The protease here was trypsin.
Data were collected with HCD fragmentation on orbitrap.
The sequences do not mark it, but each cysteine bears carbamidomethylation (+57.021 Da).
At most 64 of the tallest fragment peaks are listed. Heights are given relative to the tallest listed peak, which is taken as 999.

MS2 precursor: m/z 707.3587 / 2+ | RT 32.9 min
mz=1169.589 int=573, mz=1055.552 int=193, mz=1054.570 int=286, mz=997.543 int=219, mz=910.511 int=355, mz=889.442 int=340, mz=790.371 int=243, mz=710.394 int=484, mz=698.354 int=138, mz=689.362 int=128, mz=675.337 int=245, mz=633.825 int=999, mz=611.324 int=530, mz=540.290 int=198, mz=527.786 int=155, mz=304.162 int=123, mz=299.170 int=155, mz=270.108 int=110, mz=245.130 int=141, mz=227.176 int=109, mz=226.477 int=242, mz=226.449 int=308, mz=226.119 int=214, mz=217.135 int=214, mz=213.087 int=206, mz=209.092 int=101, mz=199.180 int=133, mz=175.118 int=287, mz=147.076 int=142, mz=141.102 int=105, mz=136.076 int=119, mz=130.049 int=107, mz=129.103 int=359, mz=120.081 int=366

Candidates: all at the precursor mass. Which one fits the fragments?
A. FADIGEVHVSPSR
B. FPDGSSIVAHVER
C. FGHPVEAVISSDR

Answer: B
Per candidate, the matched b and y ions number 2 for A, 12 for B and 2 for C.

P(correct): 0.99
Peak labels: 633.825 is y12²⁺, 1169.589 is y11, 611.324 is y5, 710.394 is y6, 120.081 is F immonium, 910.511 is y8, 175.118 is y1, 1054.570 is y10, 997.543 is y9, 217.135 is a2, 213.087 is int(PD), 540.290 is y4, 527.786 is y10²⁺, 245.130 is b2, 698.354 is prec-H2O²⁺, 304.162 is y2, 270.108 is int(PDG)